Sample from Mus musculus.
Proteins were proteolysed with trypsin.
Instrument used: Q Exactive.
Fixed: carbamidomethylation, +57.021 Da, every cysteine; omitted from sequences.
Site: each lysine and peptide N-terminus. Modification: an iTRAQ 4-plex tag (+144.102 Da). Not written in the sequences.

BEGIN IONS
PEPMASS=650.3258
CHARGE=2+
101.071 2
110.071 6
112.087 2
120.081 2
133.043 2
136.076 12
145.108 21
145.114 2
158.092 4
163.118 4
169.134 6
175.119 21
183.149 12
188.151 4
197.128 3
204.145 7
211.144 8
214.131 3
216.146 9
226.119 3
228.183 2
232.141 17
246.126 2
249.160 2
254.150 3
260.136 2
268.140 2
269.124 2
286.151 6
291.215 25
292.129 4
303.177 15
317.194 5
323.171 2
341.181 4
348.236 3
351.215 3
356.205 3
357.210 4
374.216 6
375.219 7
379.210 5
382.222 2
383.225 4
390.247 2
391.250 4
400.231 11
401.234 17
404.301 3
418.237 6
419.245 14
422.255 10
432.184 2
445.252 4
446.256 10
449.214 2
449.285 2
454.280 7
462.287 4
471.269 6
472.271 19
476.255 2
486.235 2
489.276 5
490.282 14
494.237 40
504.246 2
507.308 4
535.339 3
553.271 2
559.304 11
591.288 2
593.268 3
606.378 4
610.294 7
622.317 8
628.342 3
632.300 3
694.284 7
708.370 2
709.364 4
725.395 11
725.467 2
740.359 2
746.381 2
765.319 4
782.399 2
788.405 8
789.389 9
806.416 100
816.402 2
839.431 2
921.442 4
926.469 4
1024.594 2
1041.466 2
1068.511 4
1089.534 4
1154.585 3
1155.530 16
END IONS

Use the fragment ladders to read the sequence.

At charge 2+, a precursor m/z of 650.3258 gives a neutral mass of 1298.637 Da.

The y ions, taken from the C-terminus, build up from water plus a proton (19.018):
y1 175.119: +156.101 = R
y2 303.177: +128.058 = Q
y4 553.271: +250.094 = a gap that may be S + Y (this step gives no order)
y5 610.294: +57.023 = G
y6 709.364: +99.070 = V
y7 806.416: +97.052 = P
y8 921.442: +115.026 = D
y9 1068.511: +147.069 = F
MH+ exceeds the last y ion by 231.13, corresponding to S with the terminal +144.10

b fragments, read from the N-terminus, starting with one proton (1.007):
b1 232.141: +231.134 = S with the terminal +144.10
b2 379.210: +147.069 = F
b3 494.237: +115.027 = D
b4 591.288: +97.051 = P

These steps get as far as SFDPVG<250.094>QR, leaving the gaps open.

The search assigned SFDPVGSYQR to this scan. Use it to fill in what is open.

- SY: calculated 250.095, observed 250.094
The whole peptide comes to 1298.638 Da, against 1298.637 measured.

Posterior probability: 99%
Ion assignments: 101.071 -> Q immonium, 112.087 -> R-17 immonium, 120.081 -> F immonium, 136.076 -> Y immonium, 145.108 -> tag ion, 158.092 -> y1-17, 169.134 -> internal PV-28, 175.119 -> y1, 197.128 -> internal PV, 204.145 -> a1, 232.141 -> b1, 254.150 -> internal PVG, 286.151 -> y2-17, 292.129 -> internal YQ, 303.177 -> y2, 341.181 -> internal PVGS, 351.215 -> a2, 379.210 -> b2, 449.214 -> y3-17, 494.237 -> b3, 504.246 -> internal PVGSY, 553.271 -> y4, 591.288 -> b4, 593.268 -> y5-17, 610.294 -> y5, 632.300 -> internal PVGSYQ, 709.364 -> y6, 788.405 -> y7-18, 789.389 -> y7-17, 806.416 -> y7, 816.402 -> b7-18, 921.442 -> y8, 1068.511 -> y9